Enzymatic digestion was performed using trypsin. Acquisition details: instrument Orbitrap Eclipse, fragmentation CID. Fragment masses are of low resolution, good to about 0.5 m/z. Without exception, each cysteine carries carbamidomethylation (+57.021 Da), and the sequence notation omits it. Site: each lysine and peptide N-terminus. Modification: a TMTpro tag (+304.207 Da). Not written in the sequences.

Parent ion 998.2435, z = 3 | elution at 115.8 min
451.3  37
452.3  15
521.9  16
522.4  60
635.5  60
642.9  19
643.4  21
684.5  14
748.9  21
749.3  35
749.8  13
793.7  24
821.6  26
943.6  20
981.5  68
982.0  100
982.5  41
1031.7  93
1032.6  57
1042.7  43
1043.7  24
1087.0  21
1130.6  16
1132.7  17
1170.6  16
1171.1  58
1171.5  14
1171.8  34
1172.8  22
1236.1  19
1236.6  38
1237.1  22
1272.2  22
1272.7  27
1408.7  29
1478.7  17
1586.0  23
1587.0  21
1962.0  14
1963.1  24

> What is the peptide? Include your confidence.
* ILEVALVELTEACDTPLSVIAK (99%)

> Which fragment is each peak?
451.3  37 y1
452.3  15 y1 isotope
521.9  16 b7 2+
522.4  60 y2
635.5  60 y3
642.9  19 b9 2+
643.4  21 ?
684.5  14 ?
748.9  21 ?
749.3  35 b11-H2O 2+
749.8  13 ?
793.7  24 b12 2+
821.6  26 y5
943.6  20 b6
981.5  68 b15 2+
982.0  100 ?
982.5  41 ?
1031.7  93 y7
1032.6  57 y7 isotope
1042.7  43 b7
1043.7  24 b7 isotope
1087.0  21 b17 2+
1130.6  16 b18 2+
1132.7  17 y8
1170.6  16 b19-H2O 2+
1171.1  58 ?
1171.5  14 ?
1171.8  34 ?
1172.8  22 ?
1236.1  19 ?
1236.6  38 b20 2+
1237.1  22 ?
1272.2  22 b21 2+
1272.7  27 ?
1408.7  29 ?
1478.7  17 y11
1586.0  23 b12
1587.0  21 b12 isotope
1962.0  14 b15
1963.1  24 ?